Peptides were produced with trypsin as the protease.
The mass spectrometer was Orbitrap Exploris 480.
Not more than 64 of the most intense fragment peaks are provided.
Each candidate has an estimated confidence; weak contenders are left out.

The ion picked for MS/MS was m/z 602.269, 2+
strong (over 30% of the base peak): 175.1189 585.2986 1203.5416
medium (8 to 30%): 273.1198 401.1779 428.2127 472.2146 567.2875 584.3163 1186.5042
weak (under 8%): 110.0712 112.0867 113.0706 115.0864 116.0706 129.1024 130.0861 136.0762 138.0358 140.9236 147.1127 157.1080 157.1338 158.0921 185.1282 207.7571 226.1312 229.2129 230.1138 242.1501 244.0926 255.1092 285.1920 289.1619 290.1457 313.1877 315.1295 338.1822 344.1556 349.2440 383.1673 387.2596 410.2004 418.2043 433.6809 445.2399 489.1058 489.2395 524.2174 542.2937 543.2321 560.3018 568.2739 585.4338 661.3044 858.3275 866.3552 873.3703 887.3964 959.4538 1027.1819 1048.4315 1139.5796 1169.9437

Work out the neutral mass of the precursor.
The calculation (m/z − 1.00728) × 2 returns 1202.523 Da.

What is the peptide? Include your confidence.
* RC[Carbamidomethyl]PEHGEYR (95%)

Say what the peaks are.
110.0712 H immonium, 112.0867 R-NH3 immonium, 136.0762 Y immonium, 157.1080 y1-H2O, 158.0921 y1-NH3, 175.1189 y1, 338.1822 y2, 433.6809 b7 2+, 524.2174 y8 2+, 543.2321 b4, 661.3044 y5, 866.3552 b7, 887.3964 y7

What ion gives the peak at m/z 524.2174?
You are looking at y8 2+ at m/z 524.2174, which corresponds to the last 8 residues (CPEHGEYR), charge 2+.

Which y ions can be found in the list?
y1, y2, y5, y7 and y8.